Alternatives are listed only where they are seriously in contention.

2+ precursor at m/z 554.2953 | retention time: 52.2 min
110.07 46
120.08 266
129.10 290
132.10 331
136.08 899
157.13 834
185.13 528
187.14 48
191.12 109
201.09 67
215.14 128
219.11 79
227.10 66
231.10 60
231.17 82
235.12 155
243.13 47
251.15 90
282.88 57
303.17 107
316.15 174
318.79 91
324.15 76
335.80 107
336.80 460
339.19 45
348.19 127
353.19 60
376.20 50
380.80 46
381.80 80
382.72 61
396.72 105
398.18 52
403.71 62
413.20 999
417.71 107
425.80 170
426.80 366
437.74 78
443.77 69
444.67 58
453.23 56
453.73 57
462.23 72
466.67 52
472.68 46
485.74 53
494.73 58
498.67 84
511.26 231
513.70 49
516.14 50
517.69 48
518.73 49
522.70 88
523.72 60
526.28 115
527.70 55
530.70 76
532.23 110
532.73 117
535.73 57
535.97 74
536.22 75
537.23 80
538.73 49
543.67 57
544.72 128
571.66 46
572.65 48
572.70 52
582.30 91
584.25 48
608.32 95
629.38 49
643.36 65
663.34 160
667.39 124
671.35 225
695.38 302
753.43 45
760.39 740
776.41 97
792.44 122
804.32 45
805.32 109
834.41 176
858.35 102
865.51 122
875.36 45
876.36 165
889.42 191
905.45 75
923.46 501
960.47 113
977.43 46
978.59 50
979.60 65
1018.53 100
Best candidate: ALYPHLPPEA
Match probability: 99%
Modified residues: none; Elemental formula: C53H78N12O14; Error: +0.0 ppm; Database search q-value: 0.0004; Protein's organism: Homo sapiens; Neutral mass: 1106.576 Da
Peak annotations:
imm. H: 110.07
imm. Y: 136.08
a2: 157.13
b2: 185.13
y2-H2O: 201.09
internal PE: 227.10
internal PH: 235.12
internal HL: 251.15
y3: 316.15
internal PPE: 324.15
b6-H2O²⁺: 339.19
b3: 348.19
b7²⁺: 396.72
internal YPH: 398.18
y4: 413.20
y8-H2O²⁺: 453.23
y8²⁺: 462.23
internal LYPH: 511.26
y5: 526.28
b5: 582.30
y6: 663.34
a6: 667.39
internal PHLPPE: 671.35
b6: 695.38
y7: 760.39
b7: 792.44
y8-H2O: 905.45
y8: 923.46
b9: 1018.53

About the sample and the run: Sample species: Homo sapiens. Prep note: protease digestion skipped. Fragmentation by HCD; spectra measured on LTQ Orbitrap.